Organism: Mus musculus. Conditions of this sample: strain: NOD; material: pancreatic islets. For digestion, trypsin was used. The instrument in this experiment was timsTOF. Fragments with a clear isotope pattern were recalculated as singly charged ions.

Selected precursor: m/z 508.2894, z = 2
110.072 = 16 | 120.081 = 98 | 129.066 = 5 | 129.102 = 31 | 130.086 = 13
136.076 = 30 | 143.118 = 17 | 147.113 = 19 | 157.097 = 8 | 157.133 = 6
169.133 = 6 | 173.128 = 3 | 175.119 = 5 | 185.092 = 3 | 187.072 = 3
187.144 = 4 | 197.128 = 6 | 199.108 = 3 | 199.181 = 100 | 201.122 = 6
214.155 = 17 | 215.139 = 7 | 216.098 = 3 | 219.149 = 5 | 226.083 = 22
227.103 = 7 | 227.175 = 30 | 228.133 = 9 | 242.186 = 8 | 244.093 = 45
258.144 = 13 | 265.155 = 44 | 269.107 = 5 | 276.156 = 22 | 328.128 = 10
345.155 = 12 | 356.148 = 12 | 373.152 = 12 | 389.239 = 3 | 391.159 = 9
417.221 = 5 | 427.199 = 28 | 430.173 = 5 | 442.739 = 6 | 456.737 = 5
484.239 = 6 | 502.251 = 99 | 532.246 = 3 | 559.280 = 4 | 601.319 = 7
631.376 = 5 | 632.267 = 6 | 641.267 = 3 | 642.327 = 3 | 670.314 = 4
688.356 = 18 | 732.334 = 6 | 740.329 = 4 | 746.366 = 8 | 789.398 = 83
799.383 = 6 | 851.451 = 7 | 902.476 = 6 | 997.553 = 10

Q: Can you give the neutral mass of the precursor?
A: The calculation (m/z − 1.00728) × 2 returns 1014.564 Da.

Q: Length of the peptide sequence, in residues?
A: 9 residues.

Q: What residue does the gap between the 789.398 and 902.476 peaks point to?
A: The residue mass of leucine or isoleucine (L/I) is 113.084, which matches the gap of 113.078.

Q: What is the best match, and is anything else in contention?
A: {"LLTSVPEEK": "99%"}

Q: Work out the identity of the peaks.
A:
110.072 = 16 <n/a> | 120.081 = 98 <n/a> | 129.066 = 5 <n/a> | 129.102 = 31 <y1-H2O> | 130.086 = 13 <y1-NH3>
136.076 = 30 <n/a> | 143.118 = 17 <n/a> | 147.113 = 19 <y1> | 157.097 = 8 <n/a> | 157.133 = 6 <n/a>
169.133 = 6 <internal VP-CO> | 173.128 = 3 <n/a> | 175.119 = 5 <n/a> | 185.092 = 3 <n/a> | 187.072 = 3 <n/a>
187.144 = 4 <internal LT-CO> | 197.128 = 6 <internal VP> | 199.108 = 3 <internal PE-CO> | 199.181 = 100 <a2> | 201.122 = 6 <n/a>
214.155 = 17 <n/a> | 215.139 = 7 <internal LT> | 216.098 = 3 <n/a> | 219.149 = 5 <n/a> | 226.083 = 22 <n/a>
227.103 = 7 <internal PE> | 227.175 = 30 <b2> | 228.133 = 9 <n/a> | 242.186 = 8 <n/a> | 244.093 = 45 <n/a>
258.144 = 13 <y2-H2O> | 265.155 = 44 <n/a> | 269.107 = 5 <n/a> | 276.156 = 22 <y2> | 328.128 = 10 <n/a>
345.155 = 12 <n/a> | 356.148 = 12 <internal PEE> | 373.152 = 12 <n/a> | 389.239 = 3 <n/a> | 391.159 = 9 <n/a>
417.221 = 5 <n/a> | 427.199 = 28 <n/a> | 430.173 = 5 <n/a> | 442.739 = 6 <y8-H2O++> | 456.737 = 5 <n/a>
484.239 = 6 <y4-H2O> | 502.251 = 99 <y4> | 532.246 = 3 <n/a> | 559.280 = 4 <n/a> | 601.319 = 7 <y5>
631.376 = 5 <n/a> | 632.267 = 6 <n/a> | 641.267 = 3 <n/a> | 642.327 = 3 <n/a> | 670.314 = 4 <n/a>
688.356 = 18 <y6> | 732.334 = 6 <n/a> | 740.329 = 4 <n/a> | 746.366 = 8 <n/a> | 789.398 = 83 <y7>
799.383 = 6 <n/a> | 851.451 = 7 <b8-H2O> | 902.476 = 6 <y8> | 997.553 = 10 <n/a>

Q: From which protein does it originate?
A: Proenkephalin-B (Pdyn, O35417), residues 112 to 120.

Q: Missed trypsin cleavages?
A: Zero missed sites.

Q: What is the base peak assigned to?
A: Assignment for m/z 199.181: a2, i.e. the first 2 residues (LL), charge 1+, minus CO.

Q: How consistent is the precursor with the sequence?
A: The error is +4.4 ppm, given a calculated m/z of 508.2871.